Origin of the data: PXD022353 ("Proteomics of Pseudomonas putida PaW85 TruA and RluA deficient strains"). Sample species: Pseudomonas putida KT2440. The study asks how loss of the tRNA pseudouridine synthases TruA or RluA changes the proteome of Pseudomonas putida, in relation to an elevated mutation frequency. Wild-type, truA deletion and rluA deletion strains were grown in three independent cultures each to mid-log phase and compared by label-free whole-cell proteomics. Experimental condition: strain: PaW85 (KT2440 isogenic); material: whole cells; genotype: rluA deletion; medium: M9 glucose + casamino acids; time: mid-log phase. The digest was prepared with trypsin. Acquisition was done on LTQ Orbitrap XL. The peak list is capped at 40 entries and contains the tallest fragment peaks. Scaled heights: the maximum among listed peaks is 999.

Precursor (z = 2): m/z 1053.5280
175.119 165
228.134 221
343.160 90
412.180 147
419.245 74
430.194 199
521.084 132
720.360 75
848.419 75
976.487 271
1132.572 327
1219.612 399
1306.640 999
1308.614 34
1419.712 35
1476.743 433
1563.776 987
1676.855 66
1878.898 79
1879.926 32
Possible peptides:
  VQDSISGLSSGVQQTAEMIR: 0.99
Mods: none
Formula: C86H148N26O33S
From protein: Methyl-accepting chemotaxis transducer (PP_2310, Q88KI0)
Protein positions: 294-313
Taxon: Pseudomonas putida
Measured neutral mass: 2105.041 Da
Stretches of unproven order: V1-Q2, G11-V12, T15-E17, M18-I19
Annotated peaks: y12 1306.640, y15 1563.776, y14 1476.743, y11 1219.612, y10 1132.572, y8 976.487, b2 228.134, b4 430.194, y1 175.119, b4-H2O 412.180, b3 343.160, y18 1878.898, y7 848.419, y6 720.360, y3 419.245, y16 1676.855, y13 1419.712